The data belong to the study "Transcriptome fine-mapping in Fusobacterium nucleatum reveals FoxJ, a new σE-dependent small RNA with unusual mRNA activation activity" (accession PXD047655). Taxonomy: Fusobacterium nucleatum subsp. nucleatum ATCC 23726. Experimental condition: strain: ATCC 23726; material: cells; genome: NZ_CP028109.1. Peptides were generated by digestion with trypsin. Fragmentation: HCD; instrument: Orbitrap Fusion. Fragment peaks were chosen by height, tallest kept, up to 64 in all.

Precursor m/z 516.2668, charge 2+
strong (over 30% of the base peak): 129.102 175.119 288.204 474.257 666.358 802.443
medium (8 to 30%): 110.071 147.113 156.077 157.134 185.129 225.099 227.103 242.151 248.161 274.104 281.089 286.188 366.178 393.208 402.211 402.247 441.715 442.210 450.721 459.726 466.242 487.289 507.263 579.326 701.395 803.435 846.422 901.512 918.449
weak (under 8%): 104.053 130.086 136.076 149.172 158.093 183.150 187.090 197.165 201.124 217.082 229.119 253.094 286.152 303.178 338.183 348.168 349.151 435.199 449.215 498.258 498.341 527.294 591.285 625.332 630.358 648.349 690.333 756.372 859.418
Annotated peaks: 666.358 is y5, 175.119 is y1, 110.071 is imm H, 579.326 is y4, 450.721 is y7-H2O²⁺, 225.099 is internal HS, 402.211 is y6²⁺, 466.242 is y3, 393.208 is y6-H2O²⁺, 918.449 is y7, 459.726 is y7²⁺, 507.263 is parent-H2O²⁺, 366.178 is b3, 253.094 is internal DH, 338.183 is a3, 136.076 is imm Y, 348.168 is b3-H2O, 158.093 is y1-NH3, 201.124 is a2, 229.119 is b2, 435.199 is b4-H2O, 286.152 is y2-NH3, 303.178 is y2, 449.215 is y3-NH3, 648.349 is y5-H2O
Candidate sequences:
1. LDHSLYQR (prob. 0.99)
PTMs: none | Bond coverage: 7 of 7 | Protein's organism: Fusobacterium nucleatum | Precursor neutral mass: 1030.519 Da